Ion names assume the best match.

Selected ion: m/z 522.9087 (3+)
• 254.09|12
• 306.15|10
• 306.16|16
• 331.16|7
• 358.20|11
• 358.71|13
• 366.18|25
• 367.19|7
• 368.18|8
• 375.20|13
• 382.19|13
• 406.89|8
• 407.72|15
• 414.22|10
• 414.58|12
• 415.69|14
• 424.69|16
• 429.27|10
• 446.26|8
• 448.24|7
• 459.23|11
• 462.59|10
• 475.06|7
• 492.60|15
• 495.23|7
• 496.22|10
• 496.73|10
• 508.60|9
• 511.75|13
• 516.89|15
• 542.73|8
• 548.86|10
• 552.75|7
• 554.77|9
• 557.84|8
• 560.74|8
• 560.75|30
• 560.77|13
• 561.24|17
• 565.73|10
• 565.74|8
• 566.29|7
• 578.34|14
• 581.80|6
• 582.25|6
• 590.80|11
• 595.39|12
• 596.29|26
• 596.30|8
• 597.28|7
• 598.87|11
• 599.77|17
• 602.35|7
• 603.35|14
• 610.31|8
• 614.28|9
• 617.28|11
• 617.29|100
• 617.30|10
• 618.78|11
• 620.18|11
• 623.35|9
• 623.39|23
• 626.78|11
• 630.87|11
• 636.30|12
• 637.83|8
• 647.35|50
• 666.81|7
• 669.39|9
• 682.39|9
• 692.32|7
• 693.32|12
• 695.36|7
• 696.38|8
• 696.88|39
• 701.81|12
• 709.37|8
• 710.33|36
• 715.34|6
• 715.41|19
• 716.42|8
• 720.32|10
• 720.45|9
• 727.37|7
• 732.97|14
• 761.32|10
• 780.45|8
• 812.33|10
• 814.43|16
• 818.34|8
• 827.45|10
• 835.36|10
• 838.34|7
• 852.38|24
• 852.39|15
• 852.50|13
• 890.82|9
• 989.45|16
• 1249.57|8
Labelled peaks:
306.16  a2+
375.20  y4+
382.19  int. IMH
415.69  b6++
495.23  y9++
560.75  y10++
617.29  y11++
636.30  y6+
701.81  b12-H2O++
710.33  y12++
715.34  b5+
835.36  y8-NH3+
852.38  y8+
989.45  y9+
1249.57  b10+
Candidate: FWIMHDTNFGNGK, 99%
Modified residues: none; Calculated monoisotopic mass: 1565.7085 Da; Intensity explained: 25%; Source protein: Flavodoxin-like domain-containing protein (NEF87_004382, A0ABY6I0I4); Protein's organism: Candidatus Lokiarchaeum; Precursor neutral mass: 1565.704 Da

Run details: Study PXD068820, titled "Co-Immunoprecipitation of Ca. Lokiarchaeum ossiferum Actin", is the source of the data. Sample species: Candidatus Lokiarchaeum ossiferum. The protease used was trypsin. The instrument in this experiment was timsTOF HT.